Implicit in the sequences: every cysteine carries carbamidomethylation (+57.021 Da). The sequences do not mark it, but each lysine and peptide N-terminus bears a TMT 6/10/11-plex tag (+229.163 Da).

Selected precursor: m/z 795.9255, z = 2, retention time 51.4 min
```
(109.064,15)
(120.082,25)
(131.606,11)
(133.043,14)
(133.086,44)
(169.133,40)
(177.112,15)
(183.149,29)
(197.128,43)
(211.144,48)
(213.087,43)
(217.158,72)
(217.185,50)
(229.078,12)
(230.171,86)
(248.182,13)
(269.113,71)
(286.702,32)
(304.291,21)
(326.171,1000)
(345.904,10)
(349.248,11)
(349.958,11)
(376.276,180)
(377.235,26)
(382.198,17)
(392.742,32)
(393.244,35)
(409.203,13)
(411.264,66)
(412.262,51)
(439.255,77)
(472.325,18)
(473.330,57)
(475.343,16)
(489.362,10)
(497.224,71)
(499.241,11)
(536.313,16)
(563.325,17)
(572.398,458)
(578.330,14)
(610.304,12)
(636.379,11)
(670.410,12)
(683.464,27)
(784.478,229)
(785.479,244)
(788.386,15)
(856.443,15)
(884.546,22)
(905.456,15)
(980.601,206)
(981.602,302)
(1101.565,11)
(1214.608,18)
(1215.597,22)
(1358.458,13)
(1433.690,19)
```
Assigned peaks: 376.276 y1; 578.330 y3; 856.443 y5; 1214.608 y8; 377.235 b1; 563.325 b2; 349.248 a1; 636.379 a3; 120.082 imm(F); 230.171 cleaved tag
Sequence: FWTAMFSDK (probable, 90%)
Molecular formula: C70[13C]8H113N13[15N]2O18S
Theoretical neutral mass: 1589.8318 Da
Precursor mass error: +2.9 ppm
Matched intensity: 10%
Bond coverage: 5 of 8
Neutral mass: 1589.836 Da

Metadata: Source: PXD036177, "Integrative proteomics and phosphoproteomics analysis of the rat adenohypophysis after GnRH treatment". Sampled organism(s): Rattus norvegicus. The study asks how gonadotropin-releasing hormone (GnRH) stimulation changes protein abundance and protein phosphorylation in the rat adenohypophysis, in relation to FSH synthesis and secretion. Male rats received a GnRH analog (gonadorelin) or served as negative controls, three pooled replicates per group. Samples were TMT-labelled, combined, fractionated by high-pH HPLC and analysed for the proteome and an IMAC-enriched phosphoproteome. Recorded for this sample: material: adenohypophysis; multiplexed conditions: negative control and GnRH (gonadorelin) treated. The proteins had been digested by trypsin. Instrument: Q Exactive HF, HCD.